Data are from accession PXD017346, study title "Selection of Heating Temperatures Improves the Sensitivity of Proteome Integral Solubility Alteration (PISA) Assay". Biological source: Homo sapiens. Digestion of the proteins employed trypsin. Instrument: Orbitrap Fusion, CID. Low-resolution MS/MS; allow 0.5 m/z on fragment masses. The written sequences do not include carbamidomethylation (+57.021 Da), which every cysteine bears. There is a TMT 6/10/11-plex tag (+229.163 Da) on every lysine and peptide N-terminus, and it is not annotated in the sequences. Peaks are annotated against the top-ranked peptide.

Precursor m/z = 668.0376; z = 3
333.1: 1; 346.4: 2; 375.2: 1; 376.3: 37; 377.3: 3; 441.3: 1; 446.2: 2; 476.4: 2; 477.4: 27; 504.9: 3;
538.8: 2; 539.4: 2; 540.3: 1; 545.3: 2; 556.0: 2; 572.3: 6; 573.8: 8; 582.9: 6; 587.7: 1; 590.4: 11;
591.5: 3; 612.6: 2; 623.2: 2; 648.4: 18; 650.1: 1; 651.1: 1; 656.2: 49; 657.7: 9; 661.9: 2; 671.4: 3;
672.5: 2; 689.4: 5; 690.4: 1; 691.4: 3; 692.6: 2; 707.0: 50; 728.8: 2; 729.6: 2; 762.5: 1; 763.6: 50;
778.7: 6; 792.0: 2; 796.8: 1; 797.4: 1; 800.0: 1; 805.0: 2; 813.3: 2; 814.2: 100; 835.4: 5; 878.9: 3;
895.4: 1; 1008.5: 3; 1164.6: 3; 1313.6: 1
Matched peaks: 376.3 y1+, 477.4 y2+, 504.9 b6++, 539.4 b7-H2O++, 572.3 y3-H2O+, 582.9 b8-H2O++, 590.4 y3+, 591.5 y3+ 13C, 648.4 b9-H2O++, 657.7 b9++, 671.4 y4-H2O+, 689.4 y4+, 690.4 y4+ 13C, 707.0 b10++, 763.6 b11++, 813.3 y12++, 814.2 b12++, 1008.5 b6+, 1164.6 b8-H2O+, 1313.6 b9+
Putative peptide: FYPEEISSMVLTK
ID confidence: 99%
PTMs: only the fixed ones
Calculated mass: 2001.0898 Da
Precursor error: +0.6 ppm
Matched intensity: 74%
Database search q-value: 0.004
Neutral mass: 2001.091 Da
Termini: one end was not made by the enzyme
Order taken from the database: Y2-I6, S7-M9